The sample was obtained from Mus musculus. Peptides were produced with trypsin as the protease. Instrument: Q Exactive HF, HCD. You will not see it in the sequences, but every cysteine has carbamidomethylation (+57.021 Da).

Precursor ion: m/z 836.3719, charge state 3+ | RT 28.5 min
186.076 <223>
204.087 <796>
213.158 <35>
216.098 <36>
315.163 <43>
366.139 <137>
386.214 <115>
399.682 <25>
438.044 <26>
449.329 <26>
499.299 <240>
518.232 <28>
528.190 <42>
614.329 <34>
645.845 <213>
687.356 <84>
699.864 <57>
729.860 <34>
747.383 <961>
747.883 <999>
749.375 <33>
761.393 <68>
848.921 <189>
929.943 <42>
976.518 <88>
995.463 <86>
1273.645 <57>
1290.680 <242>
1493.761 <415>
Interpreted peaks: y3 (386.214) | y4 (499.299) | y5 (614.329) | y6 (761.393) | y8 (976.518) | b2 (216.098) | b3 (315.163) | oxonium HexNAc-H2O (186.076) | oxonium HexNAc (204.087) | oxonium HexHexNAc (366.139) | oxonium Hex2HexNAc (528.190) | Y0++ (645.845) | Y1++ (747.383) | Y2++ (848.921) | Y3++ (929.943) | Y0 (1290.680) | Y1 (1493.761) | Y1++ M+1 (747.883)
Assignment: TN(HexNAc2Hex5)VSKFDLPNR
Confidence: very likely, 90%
PTMs: an N-glycan of composition HexNAc2Hex5 on N2
Elemental formula: C102H167N19O53
Theoretical neutral mass: 2506.0957 Da
Measured neutral mass: 2506.094 Da